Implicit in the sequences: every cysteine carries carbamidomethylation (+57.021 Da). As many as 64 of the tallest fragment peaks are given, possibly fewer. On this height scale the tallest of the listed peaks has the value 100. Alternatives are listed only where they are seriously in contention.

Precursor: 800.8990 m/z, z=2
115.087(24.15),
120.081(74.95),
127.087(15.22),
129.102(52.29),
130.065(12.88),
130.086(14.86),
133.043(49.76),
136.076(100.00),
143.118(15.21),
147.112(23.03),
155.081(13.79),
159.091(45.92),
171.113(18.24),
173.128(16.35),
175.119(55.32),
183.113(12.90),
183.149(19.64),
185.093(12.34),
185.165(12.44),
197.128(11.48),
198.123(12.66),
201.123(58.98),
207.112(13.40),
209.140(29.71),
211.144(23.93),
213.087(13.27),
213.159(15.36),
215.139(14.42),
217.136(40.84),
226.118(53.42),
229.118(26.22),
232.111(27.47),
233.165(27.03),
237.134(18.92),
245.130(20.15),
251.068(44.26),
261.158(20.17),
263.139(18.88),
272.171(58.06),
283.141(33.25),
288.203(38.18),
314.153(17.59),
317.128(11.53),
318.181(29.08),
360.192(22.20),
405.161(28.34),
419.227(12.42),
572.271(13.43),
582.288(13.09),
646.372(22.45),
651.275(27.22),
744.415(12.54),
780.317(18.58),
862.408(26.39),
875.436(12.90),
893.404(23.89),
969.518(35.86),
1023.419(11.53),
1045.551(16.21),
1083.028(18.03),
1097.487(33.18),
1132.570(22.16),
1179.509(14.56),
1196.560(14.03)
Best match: LFGLDTASVDYGQSK
Estimated confidence: fairly confident, 90%
Formula: C71H109N17O25
Calculated mass: 1599.7781 Da
Share of listed intensity explained: 22%
Backbone bonds with an ion: 5 of 14
Neutral mass: 1599.783 Da
Fragment matches:
- y1, 147.112
- y4, 419.227
- y5, 582.288
- b2, 261.158
- b3, 318.181
- y1-H2O, 129.102
- y1-NH3, 130.086
- a2, 233.165
- Imm-F, 120.081
- Imm-Y, 136.076

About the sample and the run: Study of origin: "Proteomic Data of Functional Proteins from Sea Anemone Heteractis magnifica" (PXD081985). The sample: organism: Heteractis magnifica; material: tentacle tissue. The peptides result from digestion with trypsin. These are HCD spectra acquired on Q Exactive.